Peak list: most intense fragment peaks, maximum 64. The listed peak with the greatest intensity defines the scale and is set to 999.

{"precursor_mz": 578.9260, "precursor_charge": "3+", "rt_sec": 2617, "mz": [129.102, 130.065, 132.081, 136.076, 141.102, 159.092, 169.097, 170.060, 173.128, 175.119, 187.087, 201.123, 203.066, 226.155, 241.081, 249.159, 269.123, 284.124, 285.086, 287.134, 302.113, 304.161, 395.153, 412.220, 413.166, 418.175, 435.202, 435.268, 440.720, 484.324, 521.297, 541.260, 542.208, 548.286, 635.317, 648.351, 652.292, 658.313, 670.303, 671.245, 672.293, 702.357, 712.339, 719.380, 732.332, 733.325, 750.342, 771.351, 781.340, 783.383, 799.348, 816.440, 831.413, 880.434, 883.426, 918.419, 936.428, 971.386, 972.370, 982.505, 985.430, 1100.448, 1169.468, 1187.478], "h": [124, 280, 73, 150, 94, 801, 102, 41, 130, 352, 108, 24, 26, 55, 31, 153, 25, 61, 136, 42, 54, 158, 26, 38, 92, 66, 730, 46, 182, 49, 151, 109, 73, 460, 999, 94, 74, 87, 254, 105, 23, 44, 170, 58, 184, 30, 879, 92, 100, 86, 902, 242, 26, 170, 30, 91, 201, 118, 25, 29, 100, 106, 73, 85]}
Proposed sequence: KPGEEEEWDSLMER
ID confidence: very high, 99%
Next best: none
Molecular formula: C73H111N19O28S; Monoisotopic mass: 1733.7567 Da; Bonds covered: 11 of 13; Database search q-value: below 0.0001; Organism: Sordaria macrospora; Residues whose order the peaks leave open: K1-P2, G3-E4
Fragment annotation:
mz,ion
635.317,y5
799.348,b7
750.342,y6
159.092,imm. W
435.202,y3
548.286,y4
175.119,y1
670.303,b6
936.428,y7
732.332,y6-H2O
304.161,y2
173.128,int SL-CO
541.260,b5
1100.448,b9
781.340,b7-H2O
985.430,b8
771.351,a7
413.166,int PGEE
918.419,y7-H2O
1187.478,b10
652.292,b6-H2O
1169.468,b10-H2O
542.208,int PGEEE
418.175,y3-NH3
284.124,int PGE
226.155,b2
302.113,int WD
287.134,y2-NH3
412.220,b4
203.066,int DS
201.123,int SL

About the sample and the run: Species sampled: Sordaria macrospora. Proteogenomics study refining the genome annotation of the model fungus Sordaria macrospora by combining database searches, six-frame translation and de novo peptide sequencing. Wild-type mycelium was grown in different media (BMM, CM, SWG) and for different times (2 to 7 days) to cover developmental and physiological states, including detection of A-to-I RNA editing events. Conditions of this sample: strain: R19027 (wild type); genotype: wild type; genome: PRJNA391581; material: mycelium; time: 7 days; medium: BMM liquid medium; method: trypsin digestion, pH 8. Cleaved with trypsin.